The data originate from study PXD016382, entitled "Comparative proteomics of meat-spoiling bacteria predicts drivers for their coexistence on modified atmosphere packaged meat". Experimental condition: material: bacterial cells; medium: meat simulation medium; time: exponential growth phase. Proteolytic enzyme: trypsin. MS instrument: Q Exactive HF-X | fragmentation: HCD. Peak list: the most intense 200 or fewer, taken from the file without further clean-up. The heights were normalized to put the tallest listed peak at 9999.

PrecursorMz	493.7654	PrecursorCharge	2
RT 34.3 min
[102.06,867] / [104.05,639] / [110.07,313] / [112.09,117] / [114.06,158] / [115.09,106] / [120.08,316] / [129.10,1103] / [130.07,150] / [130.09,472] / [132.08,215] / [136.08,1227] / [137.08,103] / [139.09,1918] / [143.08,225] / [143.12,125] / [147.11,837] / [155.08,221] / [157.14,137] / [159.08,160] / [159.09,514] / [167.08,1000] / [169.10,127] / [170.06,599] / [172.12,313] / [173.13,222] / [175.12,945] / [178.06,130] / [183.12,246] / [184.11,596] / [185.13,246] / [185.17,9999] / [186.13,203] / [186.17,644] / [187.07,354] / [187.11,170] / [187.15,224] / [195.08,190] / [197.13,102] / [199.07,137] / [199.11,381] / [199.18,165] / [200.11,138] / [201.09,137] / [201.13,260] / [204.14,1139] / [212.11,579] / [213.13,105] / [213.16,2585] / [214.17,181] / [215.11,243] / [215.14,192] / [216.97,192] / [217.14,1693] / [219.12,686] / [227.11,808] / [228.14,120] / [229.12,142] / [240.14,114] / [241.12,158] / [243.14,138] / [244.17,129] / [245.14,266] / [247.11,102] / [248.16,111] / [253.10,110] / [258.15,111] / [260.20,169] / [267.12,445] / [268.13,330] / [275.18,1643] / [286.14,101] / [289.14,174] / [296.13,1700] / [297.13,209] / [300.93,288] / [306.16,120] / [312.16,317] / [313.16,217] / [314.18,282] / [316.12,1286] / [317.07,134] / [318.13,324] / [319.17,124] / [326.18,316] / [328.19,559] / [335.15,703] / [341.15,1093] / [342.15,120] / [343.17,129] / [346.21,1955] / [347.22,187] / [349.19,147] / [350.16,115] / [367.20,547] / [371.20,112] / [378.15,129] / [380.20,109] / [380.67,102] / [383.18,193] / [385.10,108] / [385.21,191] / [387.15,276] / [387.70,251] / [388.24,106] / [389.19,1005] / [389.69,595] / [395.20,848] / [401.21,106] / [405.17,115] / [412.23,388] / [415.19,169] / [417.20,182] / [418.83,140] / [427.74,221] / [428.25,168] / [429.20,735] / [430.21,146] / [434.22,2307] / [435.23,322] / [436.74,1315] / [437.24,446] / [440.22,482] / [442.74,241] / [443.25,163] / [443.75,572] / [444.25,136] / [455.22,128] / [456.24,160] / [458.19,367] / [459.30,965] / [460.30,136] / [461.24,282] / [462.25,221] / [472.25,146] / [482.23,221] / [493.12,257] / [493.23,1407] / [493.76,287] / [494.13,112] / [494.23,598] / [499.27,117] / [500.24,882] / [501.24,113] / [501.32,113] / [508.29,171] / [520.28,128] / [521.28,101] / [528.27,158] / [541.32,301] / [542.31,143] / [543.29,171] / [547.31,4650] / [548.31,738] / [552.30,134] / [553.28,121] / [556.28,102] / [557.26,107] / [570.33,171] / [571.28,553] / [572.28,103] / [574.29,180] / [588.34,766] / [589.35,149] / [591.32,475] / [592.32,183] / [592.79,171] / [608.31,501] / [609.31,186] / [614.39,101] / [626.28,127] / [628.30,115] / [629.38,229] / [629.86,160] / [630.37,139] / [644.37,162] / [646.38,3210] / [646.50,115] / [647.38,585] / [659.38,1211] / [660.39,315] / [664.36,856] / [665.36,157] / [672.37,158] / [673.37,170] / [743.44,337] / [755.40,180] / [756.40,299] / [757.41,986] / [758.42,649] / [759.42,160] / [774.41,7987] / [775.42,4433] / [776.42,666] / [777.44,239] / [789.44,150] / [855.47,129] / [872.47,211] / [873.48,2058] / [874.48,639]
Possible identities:
* [Carbamidomethyl]-GPEVIVC[Carbamidomethyl]R - strong, 90%
PTMs: carbamidomethylation on the N-terminus and carbamidomethylation on C7
Calculated monoisotopic mass: 985.5015 Da
Precursor error: +14.9 ppm
Matched intensity: 21%
Cleavages seen: 7 of 7
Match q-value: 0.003
Identified fragments: 175.12 is y1; 335.15 is y2; 434.22 is y3; 547.31 is y4; 646.38 is y5; 872.47 is y7; 436.74 is y7²⁺; 212.11 is b2; 341.15 is b3; 440.22 is b4; 318.13 is y2-NH3; 417.20 is y3-NH3; 757.41 is y6-H2O; 427.74 is y7-H2O²⁺; 184.11 is a2; 313.16 is a3; 412.23 is a4; 493.76 is precursor²⁺; 326.18 is internal PEV; 102.06 is imm. E; 112.09 is imm. R-NH3; 342.15 is b3 M+1; 435.23 is y3 M+1; 437.24 is y7²⁺ M+1; 548.31 is y4 M+1; 647.38 is y5 M+1